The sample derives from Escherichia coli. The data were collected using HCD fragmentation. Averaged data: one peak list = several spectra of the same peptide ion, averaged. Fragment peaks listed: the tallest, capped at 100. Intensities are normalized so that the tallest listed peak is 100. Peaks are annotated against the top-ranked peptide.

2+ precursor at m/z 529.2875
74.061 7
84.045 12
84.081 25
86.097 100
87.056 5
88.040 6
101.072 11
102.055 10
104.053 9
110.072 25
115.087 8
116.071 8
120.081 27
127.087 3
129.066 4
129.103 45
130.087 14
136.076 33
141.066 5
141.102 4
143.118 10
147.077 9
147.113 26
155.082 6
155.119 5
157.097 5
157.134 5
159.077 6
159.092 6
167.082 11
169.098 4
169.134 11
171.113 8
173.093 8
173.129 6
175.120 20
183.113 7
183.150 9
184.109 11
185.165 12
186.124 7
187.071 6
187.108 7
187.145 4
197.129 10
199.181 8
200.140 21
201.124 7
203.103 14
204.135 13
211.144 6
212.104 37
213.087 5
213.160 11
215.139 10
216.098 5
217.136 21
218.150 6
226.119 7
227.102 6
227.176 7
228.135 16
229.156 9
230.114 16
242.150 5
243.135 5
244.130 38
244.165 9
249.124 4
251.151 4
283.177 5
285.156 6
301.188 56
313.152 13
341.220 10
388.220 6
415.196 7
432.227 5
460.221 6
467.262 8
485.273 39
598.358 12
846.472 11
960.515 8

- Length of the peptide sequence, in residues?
  The peptide has 10 residues.

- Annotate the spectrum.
  147.113 [y1 +K]; 204.135 [y2 +G]; 301.188 [y3 +P]; 388.220 [y4 +S]; 485.273 [y5 +P]; 598.358 [y6 +L]; 846.472 [y8 +TF]; 960.515 [y9 +N]; 212.104 [b2 +PN]; 313.152 [b3 +T]; 460.221 [b4 +F]; 129.103 [y1-H2O]; 130.087 [y1-NH3]; 186.124 [y2-H2O]; 187.108 [y2-NH3]; 283.177 [y3-H2O]; 467.262 [y5-H2O]; 184.109 [a2]; 285.156 [a3]; 432.227 [a4]; 74.061 [imm T]; 84.081 [imm K-NH3]; 86.097 [imm L/I]; 87.056 [imm N]; 120.081 [imm F]

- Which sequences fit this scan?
  - PNTFLPSPGK (prob. 0.99)